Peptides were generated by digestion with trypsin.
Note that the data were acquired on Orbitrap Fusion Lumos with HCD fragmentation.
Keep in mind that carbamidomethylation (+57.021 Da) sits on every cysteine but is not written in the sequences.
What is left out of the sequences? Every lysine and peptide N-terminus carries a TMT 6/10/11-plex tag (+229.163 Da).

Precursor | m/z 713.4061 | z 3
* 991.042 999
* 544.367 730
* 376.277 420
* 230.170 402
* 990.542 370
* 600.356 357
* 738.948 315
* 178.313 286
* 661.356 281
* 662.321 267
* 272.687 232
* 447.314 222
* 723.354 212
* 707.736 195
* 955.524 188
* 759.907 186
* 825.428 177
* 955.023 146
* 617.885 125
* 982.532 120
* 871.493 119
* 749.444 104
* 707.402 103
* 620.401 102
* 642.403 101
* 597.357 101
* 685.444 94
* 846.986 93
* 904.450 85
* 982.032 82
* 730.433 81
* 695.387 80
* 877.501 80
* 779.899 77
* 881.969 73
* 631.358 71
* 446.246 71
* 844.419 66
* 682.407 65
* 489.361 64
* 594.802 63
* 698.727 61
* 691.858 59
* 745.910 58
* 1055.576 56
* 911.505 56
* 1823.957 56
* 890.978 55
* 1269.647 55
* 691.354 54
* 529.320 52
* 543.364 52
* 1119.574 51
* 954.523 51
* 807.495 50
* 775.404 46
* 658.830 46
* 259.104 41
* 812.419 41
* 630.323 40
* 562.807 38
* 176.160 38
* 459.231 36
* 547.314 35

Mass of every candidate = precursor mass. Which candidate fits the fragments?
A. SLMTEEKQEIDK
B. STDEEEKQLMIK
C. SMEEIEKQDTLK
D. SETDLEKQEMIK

D, sequence SETDLEKQEMIK. b and y ion matches: 3 for A, 9 for B, 5 for C and 19 for D.

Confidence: near certain
Matched peaks:
376.277  y1
230.170  cleaved tag
738.948  y8^2
662.321  b4
707.736  parent-17^3
759.907  b9^2
825.428  b10^2
617.885  y6^2
749.444  y4
707.402  parent-18^3
620.401  y3
846.986  y10^2
904.450  b6
730.433  y8-17^2
695.387  b8^2
877.501  y5
881.969  b11^2
631.358  b7^2
446.246  b2
682.407  y7^2
489.361  y2
911.505  y11^2
775.404  b5